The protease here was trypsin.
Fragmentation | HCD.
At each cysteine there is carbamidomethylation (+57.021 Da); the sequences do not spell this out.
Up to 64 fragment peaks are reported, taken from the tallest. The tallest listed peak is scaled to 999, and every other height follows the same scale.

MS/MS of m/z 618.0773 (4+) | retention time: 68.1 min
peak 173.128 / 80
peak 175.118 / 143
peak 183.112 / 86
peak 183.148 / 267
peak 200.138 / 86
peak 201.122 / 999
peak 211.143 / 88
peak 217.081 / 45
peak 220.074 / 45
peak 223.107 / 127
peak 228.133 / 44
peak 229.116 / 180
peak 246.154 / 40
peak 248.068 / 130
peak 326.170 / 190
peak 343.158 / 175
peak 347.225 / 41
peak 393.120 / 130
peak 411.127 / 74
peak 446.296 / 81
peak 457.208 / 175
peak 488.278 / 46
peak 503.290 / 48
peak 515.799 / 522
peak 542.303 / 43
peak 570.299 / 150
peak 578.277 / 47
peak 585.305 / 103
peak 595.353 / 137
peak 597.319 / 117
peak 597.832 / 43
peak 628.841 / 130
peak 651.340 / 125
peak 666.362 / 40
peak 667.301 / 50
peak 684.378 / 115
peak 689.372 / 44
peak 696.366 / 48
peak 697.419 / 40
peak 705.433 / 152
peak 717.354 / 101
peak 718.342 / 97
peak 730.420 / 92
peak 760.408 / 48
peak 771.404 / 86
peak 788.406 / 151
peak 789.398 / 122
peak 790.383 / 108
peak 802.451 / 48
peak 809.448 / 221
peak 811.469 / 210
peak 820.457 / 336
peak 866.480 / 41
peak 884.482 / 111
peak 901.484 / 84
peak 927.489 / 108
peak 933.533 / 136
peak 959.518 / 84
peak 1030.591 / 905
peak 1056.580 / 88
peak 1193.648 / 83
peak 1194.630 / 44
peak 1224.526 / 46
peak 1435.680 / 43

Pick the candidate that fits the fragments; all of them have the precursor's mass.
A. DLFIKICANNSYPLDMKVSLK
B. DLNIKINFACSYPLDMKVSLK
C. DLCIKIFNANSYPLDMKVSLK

DLNIKINFACSYPLDMKVSLK, choice B. Per candidate, the matched b and y ions number 9 for A, 12 for B and 9 for C.

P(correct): 99%
Labelled peaks:
183.148 → internal PL-CO
200.138 → internal LN-CO
201.122 → a2
211.143 → internal PL
220.074 → internal CS-CO
228.133 → internal LN
229.116 → b2
248.068 → internal CS
326.170 → internal PLD
343.158 → b3
347.225 → y3
446.296 → y4
457.208 → internal PLDM
503.290 → internal KINF
515.799 → y9++
585.305 → internal PLDMK
597.319 → y10++
697.419 → b6
705.433 → y6
802.451 → y7-H2O
811.469 → b7
820.457 → y7
933.533 → y8
1030.591 → y9
1193.648 → y10